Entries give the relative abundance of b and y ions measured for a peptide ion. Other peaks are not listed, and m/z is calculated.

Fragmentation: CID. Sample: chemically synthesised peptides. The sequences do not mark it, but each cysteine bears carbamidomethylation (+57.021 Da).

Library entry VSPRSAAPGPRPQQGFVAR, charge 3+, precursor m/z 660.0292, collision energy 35
* 187.108 -> 1 [b2]
* 246.156 -> 2 [y2]
* 264.150 -> 1 [b5++]
* 275.161 -> 1 [y5++]
* 284.160 -> 1 [b3]
* 339.190 -> 1 [y6++]
* 345.224 -> 31 [y3]
* 383.714 -> 1 [b8++]
* 403.219 -> 2 [y7++]
* 412.225 -> 3 [b9++]
* 440.262 -> 7 [b4]
* 451.746 -> 12 [y8++]
* 492.293 -> 3 [y4]
* 527.294 -> 5 [b5]
* 529.796 -> 10 [y9++]
* 538.802 -> 31 [b11++]
* 549.314 -> 7 [y5]
* 578.323 -> 14 [y10++]
* 587.328 -> 8 [b12++]
* 598.331 -> 62 [b6]
* 606.833 -> 10 [y11++]
* 651.357 -> 84 [b13++]
* 655.360 -> 27 [y12++]
* 669.368 -> 22 [b7]
* 677.373 -> 9 [y6]
* 715.387 -> 6 [b14++]
* 726.397 -> 19 [y14++]
* 743.897 -> 26 [b15++]
* 766.421 -> 4 [b8]
* 805.432 -> 5 [y7]
* 823.442 -> 13 [b9]
* 847.964 -> 3 [y16++]
* 866.966 -> 21 [b17++]
* 896.490 -> 4 [y17++]
* 902.484 -> 100 [y8]
* 1058.585 -> 1 [y9]
* 1076.596 -> 2 [b11]
* 1155.638 -> 1 [y10]
* 1173.649 -> 3 [b12]
* 1429.766 -> 1 [b14]

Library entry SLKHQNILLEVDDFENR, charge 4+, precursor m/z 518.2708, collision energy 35
* 156.097 -> 1 [b4+++]
* 165.113 -> 1 [b3++]
* 175.119 -> 1 [y1]
* 201.123 -> 2 [b2]
* 209.606 -> 2 [y3++]
* 233.642 -> 1 [b4++]
* 274.492 -> 1 [b7+++]
* 283.140 -> 19 [y4++]
* 289.162 -> 26 [y2]
* 297.672 -> 1 [b5++]
* 312.187 -> 1 [b8+++]
* 329.218 -> 1 [b3]
* 340.654 -> 22 [y5++]
* 349.882 -> 1 [b9+++]
* 392.896 -> 8 [b10+++]
* 398.167 -> 26 [y6++]
* 411.235 -> 3 [b7++]
* 418.204 -> 78 [y3]
* 425.919 -> 25 [b11+++]
* 447.701 -> 11 [y7++]
* 464.261 -> 23 [b12+++]
* 466.277 -> 1 [b4]
* 467.777 -> 8 [b8++]
* 502.603 -> 21 [b13+++]
* 512.223 -> 2 [y8++]
* 524.319 -> 12 [b9++]
* 551.626 -> 17 [b14+++]
* 565.273 -> 27 [y4]
* 581.288 -> 1 [y14+++]
* 588.840 -> 97 [b10++]
* 594.336 -> 4 [b5]
* 594.640 -> 4 [b15+++]
* 623.987 -> 1 [y15+++]
* 632.655 -> 2 [b16+++]
* 638.375 -> 73 [b11++]
* 680.300 -> 23 [y5]
* 695.888 -> 39 [b12++]
* 738.870 -> 1 [y12++]
* 753.402 -> 100 [b13++]
* 795.327 -> 14 [y6]
* 802.899 -> 1 [y13++]
* 821.463 -> 1 [b7]
* 826.936 -> 8 [b14++]
* 871.429 -> 1 [y14++]
* 891.457 -> 1 [b15++]
* 894.395 -> 1 [y7]
* 934.547 -> 1 [b8]
* 935.476 -> 1 [y15++]
* 948.479 -> 1 [b16++]
* 1023.438 -> 1 [y8]
* 1047.631 -> 1 [b9]

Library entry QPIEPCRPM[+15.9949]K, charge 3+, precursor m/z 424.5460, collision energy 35
* 147.113 -> 2 [y1]
* 196.104 -> 1 [y3++]
* 226.119 -> 1 [b2]
* 274.155 -> 1 [y4++]
* 294.148 -> 14 [y2]
* 339.203 -> 1 [b3]
* 354.170 -> 1 [y5++]
* 391.201 -> 1 [y3]
* 402.696 -> 100 [y6++]
* 441.219 -> 1 [b7++]
* 467.218 -> 40 [y7++]
* 489.745 -> 1 [b8++]
* 523.760 -> 12 [y8++]
* 547.302 -> 1 [y4]
* 563.263 -> 4 [b9++]
* 565.298 -> 1 [b5]
* 572.286 -> 2 [y9++]
* 707.333 -> 1 [y5]
* 725.329 -> 1 [b6]
* 804.385 -> 1 [y6]

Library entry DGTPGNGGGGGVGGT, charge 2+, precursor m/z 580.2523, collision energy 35
* 173.056 -> 1 [b2]
* 177.087 -> 2 [y2]
* 234.108 -> 6 [y3]
* 274.103 -> 45 [b3]
* 333.177 -> 2 [y4]
* 371.156 -> 3 [b4]
* 390.198 -> 3 [y5]
* 428.178 -> 7 [b5]
* 447.220 -> 5 [y6]
* 504.241 -> 10 [y7]
* 542.221 -> 24 [b6]
* 561.263 -> 26 [y8]
* 599.242 -> 7 [b7]
* 618.284 -> 26 [y9]
* 656.263 -> 7 [b8]
* 713.285 -> 4 [b9]
* 732.327 -> 7 [y10]
* 770.306 -> 3 [b10]
* 789.349 -> 4 [y11]
* 827.328 -> 3 [b11]
* 886.401 -> 100 [y12]
* 926.396 -> 32 [b12]
* 983.418 -> 8 [b13]
* 987.449 -> 1 [y13]
* 1040.439 -> 6 [b14]
* 1044.470 -> 1 [y14]

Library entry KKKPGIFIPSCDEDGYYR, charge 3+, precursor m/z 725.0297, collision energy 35
* 251.126 -> 1 [y3++]
* 257.197 -> 2 [b2]
* 270.187 -> 1 [b5++]
* 337.151 -> 1 [y5++]
* 338.182 -> 2 [y2]
* 385.292 -> 2 [b3]
* 400.263 -> 1 [b7++]
* 456.805 -> 24 [b8++]
* 459.185 -> 1 [y7++]
* 482.345 -> 2 [b4]
* 501.246 -> 1 [y3]
* 505.331 -> 4 [b9++]
* 539.201 -> 4 [y8++]
* 539.366 -> 4 [b5]
* 548.847 -> 3 [b10++]
* 558.267 -> 11 [y4]
* 582.717 -> 1 [y9++]
* 628.863 -> 4 [b11++]
* 631.243 -> 100 [y10++]
* 652.450 -> 7 [b6]
* 673.294 -> 7 [y5]
* 686.376 -> 8 [b12++]
* 687.785 -> 10 [y11++]
* 750.898 -> 3 [b13++]
* 761.319 -> 1 [y12++]
* 799.519 -> 7 [b7]
* 802.337 -> 8 [y6]
* 808.411 -> 10 [b14++]
* 817.861 -> 1 [y13++]
* 836.922 -> 1 [b15++]
* 846.372 -> 1 [y14++]
* 894.898 -> 8 [y15++]
* 912.603 -> 44 [b8]
* 917.364 -> 7 [y7]
* 918.453 -> 6 [b16++]
* 958.946 -> 6 [y16++]
* 999.985 -> 2 [b17++]
* 1009.656 -> 1 [b9]
* 1022.993 -> 11 [y17++]
* 1077.394 -> 5 [y8]
* 1096.688 -> 1 [b10]
* 1164.426 -> 7 [y9]
* 1256.718 -> 1 [b11]
* 1261.479 -> 32 [y10]
* 1371.745 -> 1 [b12]
* 1374.563 -> 1 [y11]
* 1521.631 -> 1 [y12]
* 1634.716 -> 1 [y13]
* 1691.737 -> 1 [y14]
* 1788.790 -> 1 [y15]

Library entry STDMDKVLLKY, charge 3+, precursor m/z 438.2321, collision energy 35
* 182.081 -> 4 [y1]
* 189.087 -> 8 [b2]
* 212.134 -> 1 [y3++]
* 268.676 -> 4 [y4++]
* 304.114 -> 1 [b3]
* 310.176 -> 3 [y2]
* 318.210 -> 5 [y5++]
* 339.642 -> 1 [b6++]
* 382.257 -> 3 [y6++]
* 389.176 -> 2 [b7++]
* 423.260 -> 16 [y3]
* 435.154 -> 1 [b4]
* 439.771 -> 1 [y7++]
* 445.718 -> 1 [b8++]
* 502.260 -> 1 [b9++]
* 505.291 -> 7 [y8++]
* 536.344 -> 11 [y4]
* 550.181 -> 2 [b5]
* 562.805 -> 100 [y9++]
* 566.308 -> 3 [b10++]
* 613.328 -> 8 [y10++]
* 635.413 -> 2 [y5]
* 678.276 -> 3 [b6]
* 763.508 -> 1 [y6]
* 777.345 -> 3 [b7]
* 878.535 -> 1 [y7]
* 890.429 -> 1 [b8]
* 1003.513 -> 1 [b9]

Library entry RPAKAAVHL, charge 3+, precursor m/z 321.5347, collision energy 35
* 127.584 -> 1 [b2++]
* 132.102 -> 9 [y1]
* 135.084 -> 1 [y2++]
* 163.103 -> 1 [b3++]
* 220.137 -> 2 [y4++]
* 227.150 -> 1 [b4++]
* 254.161 -> 38 [b2]
* 255.655 -> 19 [y5++]
* 262.669 -> 14 [b5++]
* 298.187 -> 5 [b6++]
* 325.198 -> 4 [b3]
* 347.722 -> 7 [b7++]
* 355.221 -> 4 [y7++]
* 368.229 -> 15 [y3]
* 403.748 -> 3 [y8++]
* 416.251 -> 100 [b8++]
* 439.266 -> 20 [y4]
* 453.293 -> 27 [b4]
* 510.303 -> 19 [y5]
* 524.330 -> 1 [b5]
* 595.367 -> 1 [b6]
* 638.398 -> 1 [y6]
* 694.436 -> 1 [b7]

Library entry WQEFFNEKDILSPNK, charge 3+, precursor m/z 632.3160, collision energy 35
* 223.124 -> 1 [y4++]
* 261.156 -> 1 [y2]
* 279.666 -> 1 [y5++]
* 315.145 -> 9 [b2]
* 336.208 -> 1 [y6++]
* 358.208 -> 4 [y3]
* 393.721 -> 1 [y7++]
* 444.188 -> 3 [b3]
* 445.241 -> 9 [y4]
* 457.769 -> 2 [y8++]
* 522.290 -> 1 [y9++]
* 555.256 -> 1 [b8++]
* 558.325 -> 10 [y5]
* 579.312 -> 3 [y10++]
* 591.256 -> 1 [b4]
* 612.770 -> 3 [b9++]
* 652.846 -> 9 [y11++]
* 669.312 -> 2 [b10++]
* 671.409 -> 3 [y6]
* 725.854 -> 1 [b11++]
* 726.380 -> 20 [y12++]
* 738.325 -> 2 [b5]
* 769.370 -> 1 [b12++]
* 786.436 -> 5 [y7]
* 790.901 -> 100 [y13++]
* 852.367 -> 1 [b6]
* 854.931 -> 15 [y14++]
* 874.918 -> 2 [b14++]
* 914.531 -> 1 [y8]
* 981.410 -> 2 [b7]
* 1043.573 -> 1 [y9]
* 1109.505 -> 1 [b8]
* 1157.616 -> 1 [y10]
* 1224.532 -> 1 [b9]
* 1304.684 -> 1 [y11]
* 1337.616 -> 1 [b10]
* 1450.700 -> 1 [b11]
* 1451.753 -> 1 [y12]
* 1537.732 -> 1 [b12]
* 1580.796 -> 1 [y13]

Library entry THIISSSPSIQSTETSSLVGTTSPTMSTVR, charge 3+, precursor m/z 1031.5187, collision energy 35
* 352.198 -> 4 [b3]
* 375.235 -> 2 [y3]
* 396.208 -> 1 [y7++]
* 462.267 -> 9 [y4]
* 465.282 -> 3 [b4]
* 490.247 -> 1 [y9++]
* 512.277 -> 1 [b10++]
* 540.771 -> 1 [y10++]
* 552.314 -> 2 [b5]
* 593.308 -> 2 [y5]
* 618.816 -> 2 [y12++]
* 619.822 -> 1 [b12++]
* 639.346 -> 3 [b6]
* 670.346 -> 1 [b13++]
* 675.358 -> 1 [y13++]
* 694.355 -> 1 [y6]
* 726.378 -> 5 [b7]
* 734.868 -> 1 [b14++]
* 762.390 -> 1 [y15++]
* 785.391 -> 2 [b15++]
* 791.408 -> 94 [y7]
* 812.914 -> 2 [y16++]
* 823.431 -> 2 [b8]
* 828.907 -> 3 [b16++]
* 872.423 -> 4 [b17++]
* 877.435 -> 4 [y17++]
* 878.440 -> 85 [y8]
* 927.959 -> 1 [y18++]
* 928.965 -> 29 [b18++]
* 971.475 -> 4 [y19++]
* 979.488 -> 43 [y9]
* 1007.010 -> 35 [b20++]
* 1023.547 -> 4 [b10]
* 1035.505 -> 1 [y20++]
* 1057.534 -> 7 [b21++]
* 1080.535 -> 44 [y10]
* 1092.047 -> 1 [y21++]
* 1108.058 -> 30 [b22++]
* 1135.563 -> 1 [y22++]
* 1137.557 -> 100 [y11]
* 1151.605 -> 51 [b11]
* 1184.089 -> 9 [y23++]
* 1236.625 -> 31 [y12]
* 1238.638 -> 4 [b12]
* 1271.121 -> 3 [y25++]
* 1316.145 -> 23 [b26++]
* 1339.685 -> 1 [b13]
* 1349.709 -> 3 [y13]
* 1371.179 -> 1 [y27++]
* 1410.184 -> 6 [b28++]
* 1436.741 -> 3 [y14]
* 1468.728 -> 2 [b14]
* 1523.773 -> 1 [y15]
* 1569.776 -> 1 [b15]
* 1624.821 -> 1 [y16]
* 1656.807 -> 1 [b16]
* 1743.840 -> 1 [b17]
* 1856.924 -> 2 [b18]
* 1941.943 -> 1 [y19]
* 1955.992 -> 1 [b19]

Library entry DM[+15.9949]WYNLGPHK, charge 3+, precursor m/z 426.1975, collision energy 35
* 147.113 -> 1 [y1]
* 191.116 -> 1 [y3++]
* 219.627 -> 1 [y4++]
* 263.070 -> 10 [b2]
* 276.169 -> 1 [y5++]
* 284.172 -> 1 [y2]
* 333.190 -> 5 [y6++]
* 381.224 -> 5 [y3]
* 414.722 -> 51 [y7++]
* 438.246 -> 7 [y4]
* 449.149 -> 3 [b3]
* 507.761 -> 100 [y8++]
* 551.330 -> 3 [y5]
* 565.740 -> 2 [b9++]
* 581.279 -> 3 [y9++]
* 612.212 -> 1 [b4]
* 665.373 -> 5 [y6]
* 726.255 -> 5 [b5]
* 828.436 -> 1 [y7]
* 839.339 -> 1 [b6]
* 896.361 -> 1 [b7]

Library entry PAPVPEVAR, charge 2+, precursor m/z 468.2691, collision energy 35
* 169.097 -> 18 [b2]
* 175.119 -> 1 [y1]
* 246.156 -> 1 [y2]
* 266.150 -> 1 [b3]
* 286.164 -> 4 [y5++]
* 335.698 -> 1 [y6++]
* 345.224 -> 1 [y3]
* 365.218 -> 10 [b4]
* 384.224 -> 100 [y7++]
* 419.743 -> 7 [y8++]
* 462.271 -> 1 [b5]
* 474.267 -> 1 [y4]
* 571.320 -> 35 [y5]
* 591.314 -> 1 [b6]
* 670.388 -> 2 [y6]
* 690.382 -> 1 [b7]
* 761.419 -> 1 [b8]
* 767.441 -> 70 [y7]
* 838.478 -> 1 [y8]

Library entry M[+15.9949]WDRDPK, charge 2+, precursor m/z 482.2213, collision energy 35
* 147.113 -> 2 [y1]
* 244.166 -> 56 [y2]
* 258.150 -> 1 [y4++]
* 334.122 -> 1 [b2]
* 359.193 -> 1 [y3]
* 408.704 -> 3 [y6++]
* 409.169 -> 5 [b6++]
* 449.149 -> 3 [b3]
* 515.294 -> 2 [y4]
* 605.250 -> 1 [b4]
* 630.321 -> 2 [y5]
* 720.277 -> 100 [b5]
* 816.400 -> 1 [y6]
* 817.330 -> 2 [b6]